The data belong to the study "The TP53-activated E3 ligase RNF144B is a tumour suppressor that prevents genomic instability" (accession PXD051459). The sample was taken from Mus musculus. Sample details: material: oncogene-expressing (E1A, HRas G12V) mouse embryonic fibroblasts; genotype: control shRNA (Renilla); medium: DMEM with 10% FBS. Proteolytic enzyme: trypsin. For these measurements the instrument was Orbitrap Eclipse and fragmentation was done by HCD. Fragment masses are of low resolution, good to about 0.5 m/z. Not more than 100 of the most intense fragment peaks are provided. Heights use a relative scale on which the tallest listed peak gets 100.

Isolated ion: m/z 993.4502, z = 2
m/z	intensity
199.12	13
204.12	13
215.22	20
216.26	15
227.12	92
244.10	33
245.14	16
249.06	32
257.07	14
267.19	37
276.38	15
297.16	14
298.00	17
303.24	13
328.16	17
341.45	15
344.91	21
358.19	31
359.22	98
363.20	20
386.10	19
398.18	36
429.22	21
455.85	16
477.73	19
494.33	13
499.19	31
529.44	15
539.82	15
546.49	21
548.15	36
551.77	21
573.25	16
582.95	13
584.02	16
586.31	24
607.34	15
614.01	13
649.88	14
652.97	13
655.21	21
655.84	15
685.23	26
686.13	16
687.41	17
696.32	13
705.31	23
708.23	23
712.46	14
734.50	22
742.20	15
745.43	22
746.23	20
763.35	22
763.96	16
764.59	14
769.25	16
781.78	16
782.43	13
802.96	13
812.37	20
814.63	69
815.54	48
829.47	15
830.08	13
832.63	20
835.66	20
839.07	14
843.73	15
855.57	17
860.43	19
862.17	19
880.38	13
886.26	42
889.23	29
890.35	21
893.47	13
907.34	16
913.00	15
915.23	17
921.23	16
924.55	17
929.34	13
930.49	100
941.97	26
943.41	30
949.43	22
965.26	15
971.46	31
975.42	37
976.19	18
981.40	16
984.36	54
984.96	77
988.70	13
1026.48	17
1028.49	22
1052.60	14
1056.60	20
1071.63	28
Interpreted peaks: y3 (359.22), y5 (586.31), y6 (685.23), y7 (814.63), y8 (943.41), y9 (1071.63), b2 (227.12), b3 (358.19), b6 (655.21), b8 (915.23), a2 (199.12), precursor-H2O 2+ (984.36)
What it could be:
- PEMPEAMEQEEVNIPSR: 0.99
Modified residues: none
Molecular formula: C82H132N22O31S2
Calculated monoisotopic mass: 1984.8870 Da
Precursor error: -0.6 ppm
Intensity explained: 22%
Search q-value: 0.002
Neutral mass: 1984.886 Da
Residues whose order the peaks leave open: P1-E2, P4-A6, M7-E8, N13-I14, P15-R17